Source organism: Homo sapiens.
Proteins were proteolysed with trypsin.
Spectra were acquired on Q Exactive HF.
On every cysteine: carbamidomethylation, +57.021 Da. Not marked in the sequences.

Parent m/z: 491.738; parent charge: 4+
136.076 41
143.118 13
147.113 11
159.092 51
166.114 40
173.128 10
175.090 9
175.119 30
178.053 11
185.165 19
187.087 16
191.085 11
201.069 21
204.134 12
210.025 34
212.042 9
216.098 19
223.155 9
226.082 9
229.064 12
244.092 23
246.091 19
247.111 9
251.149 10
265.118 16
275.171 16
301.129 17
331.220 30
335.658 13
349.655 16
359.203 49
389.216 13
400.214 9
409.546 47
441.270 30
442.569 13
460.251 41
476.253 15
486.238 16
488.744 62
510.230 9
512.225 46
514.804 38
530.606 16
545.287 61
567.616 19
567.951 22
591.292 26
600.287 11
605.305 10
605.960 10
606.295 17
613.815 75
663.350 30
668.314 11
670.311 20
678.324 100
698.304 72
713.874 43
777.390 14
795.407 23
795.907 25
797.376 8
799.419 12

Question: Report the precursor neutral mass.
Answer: In daltons, 1962.923, from (m/z − 1.00728) × 4.

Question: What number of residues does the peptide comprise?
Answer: It has 17 residues.

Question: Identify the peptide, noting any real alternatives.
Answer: MNEYTVHLGSDTLGDRR (confidence 99%)

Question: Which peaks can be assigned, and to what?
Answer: Imm-Y at 136.076; y2(2+) at 166.114; y1 at 175.119; int(NE-CO) at 216.098; int(HL-CO) at 223.155; int(NE-H2O) at 226.082; b2-NH3 at 229.064; int(NE) at 244.092; b2 at 246.091; int(HL) at 251.149; int(YT) at 265.118; y2 at 331.220; y6(2+) at 359.203; y11(3+) at 409.546; y12(3+) at 442.569; y13(3+) at 476.253; y4-NH3 at 486.238; y9(2+) at 488.744; y14(3+) at 530.606; y10(2+) at 545.287; y11-NH3(2+) at 605.305; y11(2+) at 613.815; y12(2+) at 663.350; y13(2+) at 713.874; y14(2+) at 795.407; y14(2+) 13C at 795.907